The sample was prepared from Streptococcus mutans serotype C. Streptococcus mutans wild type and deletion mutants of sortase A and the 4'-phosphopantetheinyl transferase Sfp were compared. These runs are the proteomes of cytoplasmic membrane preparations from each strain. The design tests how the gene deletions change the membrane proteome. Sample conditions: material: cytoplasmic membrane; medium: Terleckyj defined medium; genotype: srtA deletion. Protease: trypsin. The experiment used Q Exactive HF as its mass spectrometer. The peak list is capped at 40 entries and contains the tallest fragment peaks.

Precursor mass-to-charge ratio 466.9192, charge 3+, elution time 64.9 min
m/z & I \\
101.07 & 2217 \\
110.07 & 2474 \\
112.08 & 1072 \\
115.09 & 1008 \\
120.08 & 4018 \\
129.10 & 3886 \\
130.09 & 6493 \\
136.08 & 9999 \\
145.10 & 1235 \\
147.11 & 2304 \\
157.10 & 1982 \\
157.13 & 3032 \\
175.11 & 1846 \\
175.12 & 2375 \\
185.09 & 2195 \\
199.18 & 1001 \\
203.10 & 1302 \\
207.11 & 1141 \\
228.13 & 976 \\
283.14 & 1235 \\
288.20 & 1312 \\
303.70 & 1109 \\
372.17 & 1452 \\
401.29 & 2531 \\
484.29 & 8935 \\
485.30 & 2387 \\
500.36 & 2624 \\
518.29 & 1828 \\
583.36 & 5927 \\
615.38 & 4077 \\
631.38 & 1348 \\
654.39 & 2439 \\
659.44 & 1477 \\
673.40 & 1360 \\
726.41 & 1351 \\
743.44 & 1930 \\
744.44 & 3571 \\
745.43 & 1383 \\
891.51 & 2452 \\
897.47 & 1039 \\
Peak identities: {"Imm-Y": 136.08, "y1-NH3": 130.09, "Imm-F": 120.08, "y1-H2O": 129.10, "y6": 744.44, "Imm-H": 110.07, "y7": 891.51, "y1": 147.11, "b2-H2O": 185.09, "a2": 175.11, "int AYH": 372.17, "y5": 673.40, "b2": 203.10}
Top hit: TTAAYFAYHILK 0.90
Explained intensity: 42%; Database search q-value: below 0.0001; Protein: UDP-N-acetylmuramoyl-L-alanyl-D-glutamate--L-lysine ligase (murE, Q8DST2); Residues: 125-136; Measured neutral mass: 1397.736 Da